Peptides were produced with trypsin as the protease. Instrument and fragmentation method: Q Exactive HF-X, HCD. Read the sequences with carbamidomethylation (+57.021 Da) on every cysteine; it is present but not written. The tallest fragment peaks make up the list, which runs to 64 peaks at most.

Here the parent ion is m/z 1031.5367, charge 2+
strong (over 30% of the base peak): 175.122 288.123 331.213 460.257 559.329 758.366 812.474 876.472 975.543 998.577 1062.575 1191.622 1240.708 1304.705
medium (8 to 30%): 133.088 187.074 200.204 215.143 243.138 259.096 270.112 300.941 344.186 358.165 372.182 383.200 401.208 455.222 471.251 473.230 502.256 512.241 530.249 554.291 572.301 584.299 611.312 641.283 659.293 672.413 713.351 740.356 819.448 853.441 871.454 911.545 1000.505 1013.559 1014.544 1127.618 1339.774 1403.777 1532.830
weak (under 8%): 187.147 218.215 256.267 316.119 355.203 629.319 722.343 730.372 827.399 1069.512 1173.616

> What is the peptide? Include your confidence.
GETLEEVLESVGM[+15.9949]IVEGVR
Estimated confidence: 0.99

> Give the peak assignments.
175.122 is y1, 331.213 is y3, 460.257 is y4, 559.329 is y5, 672.413 is y6, 819.448 is y7, 876.472 is y8, 975.543 is y9, 1062.575 is y10, 1191.622 is y11, 1304.705 is y12, 1403.777 is y13, 1532.830 is y14, 187.074 is b2, 288.123 is b3, 401.208 is b4, 530.249 is b5, 659.293 is b6, 758.366 is b7, 871.454 is b8, 1000.505 is b9, 812.474 is y8-CH4SO, 911.545 is y9-CH4SO, 998.577 is y10-CH4SO, 1127.618 is y11-CH4SO, 1173.616 is y11-H2O, 1240.708 is y12-CH4SO, 1339.774 is y13-CH4SO, 270.112 is b3-H2O, 383.200 is b4-H2O, 512.241 is b5-H2O, 641.283 is b6-H2O, 740.356 is b7-H2O, 853.441 is b8-H2O, 1069.512 is b10-H2O, 502.256 is a5, 730.372 is a7, 187.147 is internal TL-CO, 215.143 is internal TL, 243.138 is internal LE, 259.096 is internal EE, 344.186 is internal ETL, 358.165 is internal EEV, 372.182 is internal LEE, 471.251 is internal LEEV, 473.230 is internal ETLE